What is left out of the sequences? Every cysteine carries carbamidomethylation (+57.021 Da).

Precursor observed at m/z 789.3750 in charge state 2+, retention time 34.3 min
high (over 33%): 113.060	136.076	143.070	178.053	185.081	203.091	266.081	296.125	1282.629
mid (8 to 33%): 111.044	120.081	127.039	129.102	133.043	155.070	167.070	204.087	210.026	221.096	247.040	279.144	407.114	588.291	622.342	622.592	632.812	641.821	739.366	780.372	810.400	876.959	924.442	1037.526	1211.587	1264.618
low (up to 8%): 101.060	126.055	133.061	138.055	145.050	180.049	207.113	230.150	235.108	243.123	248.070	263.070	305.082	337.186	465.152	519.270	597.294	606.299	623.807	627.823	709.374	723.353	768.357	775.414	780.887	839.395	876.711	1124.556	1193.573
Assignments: 133.061 y2; 296.125 y3; 768.357 y9; 839.395 y10; 230.150 b2; 519.270 b5; 739.366 b7; 810.400 b8; 924.442 b10; 1037.526 b11; 1124.556 b12; 1211.587 b13; 606.299 b13^2+; 1282.629 b14; 641.821 b14^2+; 723.353 b15^2+; 1193.573 b13-H2O; 597.294 b13-H2O^2+; 1264.618 b14-H2O; 632.812 b14-H2O^2+; 780.372 prec-H2O^2+; 136.076 immonium Y
ID: TKTTSGYAGGLSSAYGG 0.99
Modifications: none
Monoisotopic mass: 1576.7369 Da
Precursor mass error: -0.9 ppm
Explained intensity: 33%
Cleavages seen: 10 of 16
Source protein: Keratin, type II cytoskeletal 8 (KRT8, P05787)
Location: 413-429
Organism: Homo sapiens
Measured neutral mass: 1576.735 Da

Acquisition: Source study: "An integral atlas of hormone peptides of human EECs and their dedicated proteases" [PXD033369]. Sampled organism(s): Homo sapiens. Experimental condition: genotype: wild type. Digestion protocol: none (no protease). Note that the instrument was Orbitrap Exploris 480.